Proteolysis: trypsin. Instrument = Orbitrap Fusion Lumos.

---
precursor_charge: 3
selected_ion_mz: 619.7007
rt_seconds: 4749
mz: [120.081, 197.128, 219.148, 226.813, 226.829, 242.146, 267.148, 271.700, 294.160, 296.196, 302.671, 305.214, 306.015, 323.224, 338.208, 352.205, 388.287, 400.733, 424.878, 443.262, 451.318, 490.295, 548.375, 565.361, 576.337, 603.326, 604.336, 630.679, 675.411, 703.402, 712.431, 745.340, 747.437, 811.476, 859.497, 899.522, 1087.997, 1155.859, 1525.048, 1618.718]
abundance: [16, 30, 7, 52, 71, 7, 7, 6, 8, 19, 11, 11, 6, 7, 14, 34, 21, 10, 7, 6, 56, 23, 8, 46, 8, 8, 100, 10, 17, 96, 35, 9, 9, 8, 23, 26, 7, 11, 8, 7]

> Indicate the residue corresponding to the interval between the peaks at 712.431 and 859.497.
Gap: 147.066 | Match: phenylalanine (F) | Residue mass: 147.068

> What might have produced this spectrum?
[+304.2071]-GQNVPVVFFNK[+304.2071], 99%

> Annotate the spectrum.
120.081 (imm. F) | 197.128 (internal-VP) | 296.196 (internal-VPV) | 305.214 (intact tag) | 443.262 (internal-PVVF) | 451.318 (y1) | 490.295 (b2) | 565.361 (y2) | 576.337 (a3) | 604.336 (b3) | 675.411 (a4) | 703.402 (b4) | 712.431 (y3) | 859.497 (y4) | 899.522 (b6)

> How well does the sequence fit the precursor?
Calculation gives m/z 619.7008, hence an error of -0.1 ppm.

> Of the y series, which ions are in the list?
y1, y2, y3 and y4.

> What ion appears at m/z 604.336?
m/z 604.336 represents b3, namely the first 3 residues (GQN), charge 1+.

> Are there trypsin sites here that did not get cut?
None.